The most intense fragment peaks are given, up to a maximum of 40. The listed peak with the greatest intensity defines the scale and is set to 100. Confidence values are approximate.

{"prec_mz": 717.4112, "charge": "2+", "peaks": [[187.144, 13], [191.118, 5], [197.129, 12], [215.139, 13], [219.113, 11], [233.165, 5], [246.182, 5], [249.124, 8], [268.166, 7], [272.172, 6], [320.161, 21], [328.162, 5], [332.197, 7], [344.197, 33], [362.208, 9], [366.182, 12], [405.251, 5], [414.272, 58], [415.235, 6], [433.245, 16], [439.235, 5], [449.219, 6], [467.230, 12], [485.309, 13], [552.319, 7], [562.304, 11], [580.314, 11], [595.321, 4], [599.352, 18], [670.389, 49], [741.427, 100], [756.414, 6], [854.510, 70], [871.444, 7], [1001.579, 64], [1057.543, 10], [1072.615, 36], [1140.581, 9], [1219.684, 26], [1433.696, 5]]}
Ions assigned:
246.182 y2 +VK
414.272 y4 +PA
485.309 y5 +A
599.352 y6 +N
670.389 y7 +A
741.427 y8 +A
854.510 y9 +I
1001.579 y10 +F
1072.615 y11 +A
1219.684 y12 +F
215.139 b2 +IT
362.208 b3 +F
433.245 b4 +A
580.314 b5 +F
197.129 b2-H2O
344.197 b3-H2O
415.235 b4-H2O
562.304 b5-H2O
187.144 a2
405.251 a4
552.319 a5
191.118 int FA-CO
219.113 int FA
249.124 int TF
268.166 int PAV
320.161 int TFA
328.162 int AANA
332.197 int AFI
366.182 int FAF
467.230 int TFAF
Possible identities: {"ITFAFIAANAPAVK": 0.99}
Chemical formula: C69H108N16O17
Calculated mass: 1432.8078 Da
Precursor mass error: +0.0 ppm
Matched intensity: 91%
Precursor neutral mass: 1432.808 Da
Order not fixed by the main ion series: I1-T2, P11-A12, V13-K14

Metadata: Sample species: Saccharomyces cerevisiae. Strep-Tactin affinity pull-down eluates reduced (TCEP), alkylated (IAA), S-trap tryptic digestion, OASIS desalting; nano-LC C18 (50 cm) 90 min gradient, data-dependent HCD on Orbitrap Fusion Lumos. Protease for the digest: trypsin. Instrument = Orbitrap Fusion Lumos. The software merged each recognised isotope cluster into one peak at charge 1.